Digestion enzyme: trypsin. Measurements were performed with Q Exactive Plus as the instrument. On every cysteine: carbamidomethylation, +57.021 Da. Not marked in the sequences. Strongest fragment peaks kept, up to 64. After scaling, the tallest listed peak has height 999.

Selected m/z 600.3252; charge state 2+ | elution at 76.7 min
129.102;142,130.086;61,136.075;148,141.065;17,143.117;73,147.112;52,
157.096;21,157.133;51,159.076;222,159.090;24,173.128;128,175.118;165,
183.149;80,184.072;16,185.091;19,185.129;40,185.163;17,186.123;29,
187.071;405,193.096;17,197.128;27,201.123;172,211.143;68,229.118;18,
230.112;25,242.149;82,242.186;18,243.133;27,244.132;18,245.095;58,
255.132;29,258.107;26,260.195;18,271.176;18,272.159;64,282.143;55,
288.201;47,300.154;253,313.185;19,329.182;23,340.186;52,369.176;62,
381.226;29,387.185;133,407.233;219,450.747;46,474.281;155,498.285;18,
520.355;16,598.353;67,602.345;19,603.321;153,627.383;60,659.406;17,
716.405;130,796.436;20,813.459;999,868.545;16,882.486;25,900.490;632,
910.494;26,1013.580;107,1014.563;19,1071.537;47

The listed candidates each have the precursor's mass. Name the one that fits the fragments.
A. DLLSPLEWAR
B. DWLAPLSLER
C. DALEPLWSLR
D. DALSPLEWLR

Select D (DALSPLEWLR). b and y ions matched in the spectrum: 2 for A, 1 for B, 7 for C and 13 for D.

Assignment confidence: very high
Peak identities:
- 157.096: int(SP-CO)
- 157.133: int(AL-CO)
- 159.076: a2
- 159.090: W immonium
- 173.128: int(LS-CO)
- 175.118: y1
- 183.149: int(PL-CO)
- 185.091: int(SP)
- 185.129: int(AL)
- 187.071: b2
- 201.123: int(LS)
- 211.143: int(PL)
- 243.133: int(LE)
- 271.176: y2-NH3
- 272.159: a3
- 282.143: b3-H2O
- 288.201: y2
- 300.154: b3
- 340.186: int(PLE)
- 369.176: b4-H2O
- 387.185: b4
- 407.233: y6^2
- 450.747: y7^2
- 474.281: y3
- 498.285: y8-H2O^2
- 603.321: y4
- 716.405: y5
- 796.436: y6-NH3
- 813.459: y6
- 882.486: y7-H2O
- 900.490: y7
- 1013.580: y8